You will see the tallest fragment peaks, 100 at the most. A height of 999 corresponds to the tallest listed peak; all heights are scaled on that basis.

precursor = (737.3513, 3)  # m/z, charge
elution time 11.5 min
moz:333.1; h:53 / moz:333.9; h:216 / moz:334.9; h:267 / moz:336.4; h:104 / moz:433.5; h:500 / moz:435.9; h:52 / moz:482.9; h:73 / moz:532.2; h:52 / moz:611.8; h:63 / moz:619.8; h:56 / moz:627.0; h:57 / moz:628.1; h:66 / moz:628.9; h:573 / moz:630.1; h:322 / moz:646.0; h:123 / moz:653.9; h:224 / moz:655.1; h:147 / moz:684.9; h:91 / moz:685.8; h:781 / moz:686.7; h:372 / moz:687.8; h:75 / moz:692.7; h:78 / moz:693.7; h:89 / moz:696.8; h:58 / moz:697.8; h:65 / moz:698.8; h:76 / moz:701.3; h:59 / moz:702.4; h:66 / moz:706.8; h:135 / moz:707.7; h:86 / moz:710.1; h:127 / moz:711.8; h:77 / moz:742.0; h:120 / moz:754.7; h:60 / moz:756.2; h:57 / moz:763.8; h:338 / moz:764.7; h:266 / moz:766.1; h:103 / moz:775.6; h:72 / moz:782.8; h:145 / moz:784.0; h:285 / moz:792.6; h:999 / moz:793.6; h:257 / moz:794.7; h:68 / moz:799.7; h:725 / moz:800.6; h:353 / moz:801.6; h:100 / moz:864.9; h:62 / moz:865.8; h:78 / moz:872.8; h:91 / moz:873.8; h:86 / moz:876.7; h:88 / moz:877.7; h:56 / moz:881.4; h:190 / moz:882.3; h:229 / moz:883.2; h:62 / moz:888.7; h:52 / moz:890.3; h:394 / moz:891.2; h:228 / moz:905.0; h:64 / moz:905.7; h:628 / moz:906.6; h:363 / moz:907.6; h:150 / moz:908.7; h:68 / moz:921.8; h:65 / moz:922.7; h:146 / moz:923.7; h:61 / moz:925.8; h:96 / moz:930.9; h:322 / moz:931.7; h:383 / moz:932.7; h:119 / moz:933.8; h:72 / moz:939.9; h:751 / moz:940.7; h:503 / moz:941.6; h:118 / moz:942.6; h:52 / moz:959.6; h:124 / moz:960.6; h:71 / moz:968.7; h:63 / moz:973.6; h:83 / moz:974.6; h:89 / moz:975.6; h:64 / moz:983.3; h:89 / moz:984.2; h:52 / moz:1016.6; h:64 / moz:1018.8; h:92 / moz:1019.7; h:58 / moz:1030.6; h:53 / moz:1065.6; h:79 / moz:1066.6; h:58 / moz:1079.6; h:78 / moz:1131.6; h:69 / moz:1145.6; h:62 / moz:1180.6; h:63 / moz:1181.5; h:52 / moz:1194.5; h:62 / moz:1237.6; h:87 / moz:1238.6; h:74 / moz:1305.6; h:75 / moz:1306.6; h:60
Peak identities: 685.8 [y7] | 686.7 [y7 M+1] | 706.8 [b12++] | 710.1 [y13++] | 763.8 [b13++] | 775.6 [b7-NH3] | 792.6 [b7] | 793.6 [b7 M+1] | 799.7 [y8] | 800.6 [y8 M+1] | 888.7 [b8-NH3] | 890.3 [b16++] | 905.7 [b8] | 906.6 [b8 M+1] | 930.9 [b17-H2O++] | 939.9 [b17++] | 973.6 [y9] | 983.3 [y18++] | 1018.8 [b19++] | 1030.6 [y10] | 1065.6 [b9] | 1066.6 [b9 M+1] | 1145.6 [y11] | 1180.6 [b10] | 1181.5 [b10 M+1] | 1237.6 [b11] | 1238.6 [b11 M+1] | 1305.6 [y12] | 1306.6 [y12 M+1]
Proposed sequence: NMVHPNVIC(+57.02)DGC(+71.04)NGPVVGTR
Certainty: moderate
Other candidates: -
Measured neutral mass: 2209.032 Da

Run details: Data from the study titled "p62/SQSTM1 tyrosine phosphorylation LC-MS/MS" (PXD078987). Species sampled: Homo sapiens. Enzymatic digestion was performed using trypsin. Note that the data were acquired on LTQ Orbitrap Elite with CID fragmentation. Expect fragment mass errors of up to 0.5 m/z.